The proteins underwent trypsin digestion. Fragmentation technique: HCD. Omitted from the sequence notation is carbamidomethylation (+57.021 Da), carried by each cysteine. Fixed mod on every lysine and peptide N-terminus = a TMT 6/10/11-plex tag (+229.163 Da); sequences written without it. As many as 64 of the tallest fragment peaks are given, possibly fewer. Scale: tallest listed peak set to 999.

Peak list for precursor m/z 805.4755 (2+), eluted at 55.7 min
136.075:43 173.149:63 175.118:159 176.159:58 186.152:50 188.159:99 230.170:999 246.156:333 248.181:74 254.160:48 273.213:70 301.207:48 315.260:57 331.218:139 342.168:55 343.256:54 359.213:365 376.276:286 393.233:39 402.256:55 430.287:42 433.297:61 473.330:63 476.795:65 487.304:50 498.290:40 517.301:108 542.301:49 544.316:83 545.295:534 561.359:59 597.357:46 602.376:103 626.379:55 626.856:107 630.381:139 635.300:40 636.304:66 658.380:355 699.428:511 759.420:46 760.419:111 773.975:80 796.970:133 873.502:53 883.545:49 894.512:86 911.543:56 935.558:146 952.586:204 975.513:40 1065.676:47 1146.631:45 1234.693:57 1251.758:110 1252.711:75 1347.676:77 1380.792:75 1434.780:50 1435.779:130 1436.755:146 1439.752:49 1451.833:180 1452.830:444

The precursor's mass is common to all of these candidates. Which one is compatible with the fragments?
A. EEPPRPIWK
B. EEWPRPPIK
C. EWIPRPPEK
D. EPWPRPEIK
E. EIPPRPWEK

Candidate C, EWIPRPPEK. Matched b and y ions: 5 for A, 5 for B, 13 for C, 5 for D and 5 for E.

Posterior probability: 0.99
Fragment matches:
| m/z | ion |
|---|---|
| 376.276 | y1 |
| 602.376 | y3 |
| 699.428 | y4 |
| 952.586 | y6 |
| 476.795 | y6²⁺ |
| 1065.676 | y7 |
| 1251.758 | y8 |
| 626.379 | y8²⁺ |
| 359.213 | b1 |
| 545.295 | b2 |
| 658.380 | b3 |
| 911.543 | b5 |
| 1234.693 | b8 |
| 935.558 | y6-NH3 |
| 894.512 | b5-NH3 |
| 544.316 | b7-H2O²⁺ |
| 331.218 | a1 |
| 517.301 | a2 |
| 630.381 | a3 |
| 883.545 | a5 |
| 796.970 | precursor-NH3²⁺ |
| 230.170 | intact tag |